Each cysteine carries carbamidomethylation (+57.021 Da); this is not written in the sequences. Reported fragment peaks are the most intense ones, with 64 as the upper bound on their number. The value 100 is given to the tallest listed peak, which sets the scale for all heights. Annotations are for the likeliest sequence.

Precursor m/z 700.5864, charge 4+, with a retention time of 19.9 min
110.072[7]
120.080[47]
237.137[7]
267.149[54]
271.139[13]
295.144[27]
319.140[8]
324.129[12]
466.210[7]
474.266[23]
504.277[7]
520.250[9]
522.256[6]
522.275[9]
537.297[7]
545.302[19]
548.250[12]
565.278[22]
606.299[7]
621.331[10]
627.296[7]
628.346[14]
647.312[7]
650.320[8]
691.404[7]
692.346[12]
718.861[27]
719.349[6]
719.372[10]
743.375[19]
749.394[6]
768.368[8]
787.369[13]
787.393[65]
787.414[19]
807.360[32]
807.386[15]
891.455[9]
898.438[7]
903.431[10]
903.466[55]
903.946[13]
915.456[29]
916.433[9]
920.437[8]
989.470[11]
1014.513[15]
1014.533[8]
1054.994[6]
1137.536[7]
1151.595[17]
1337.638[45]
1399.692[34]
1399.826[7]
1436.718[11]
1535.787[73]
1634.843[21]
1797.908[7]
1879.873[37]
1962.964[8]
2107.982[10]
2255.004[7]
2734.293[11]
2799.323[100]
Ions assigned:
474.266,y4
545.302,y5
692.346,y6
807.360,y7
1879.873,b17
627.296,b17³⁺
2107.982,b19
2255.004,b20
903.431,y8-NH3
606.299,b6-CH4SO
2799.323,parent
110.072,H immonium
120.080,F immonium
Proposed peptide: AM(ox)KDHAILGNIGHFDNEIDM(ox)AGLER, 0.60
Observed mass: 2798.316 Da

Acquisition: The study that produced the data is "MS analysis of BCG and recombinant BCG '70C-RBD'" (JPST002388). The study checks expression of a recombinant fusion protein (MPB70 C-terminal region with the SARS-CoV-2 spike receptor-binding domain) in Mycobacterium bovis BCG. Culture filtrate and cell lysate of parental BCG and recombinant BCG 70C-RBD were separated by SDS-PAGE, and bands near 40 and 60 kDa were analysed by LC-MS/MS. Conditions of this sample: organism: Mycobacterium bovis BCG; medium: Sauton medium; extract: SDS-PAGE gel band, in-gel trypsin digest. The proteins had been digested by trypsin. What were the spectra measured on? TripleTOF 5600.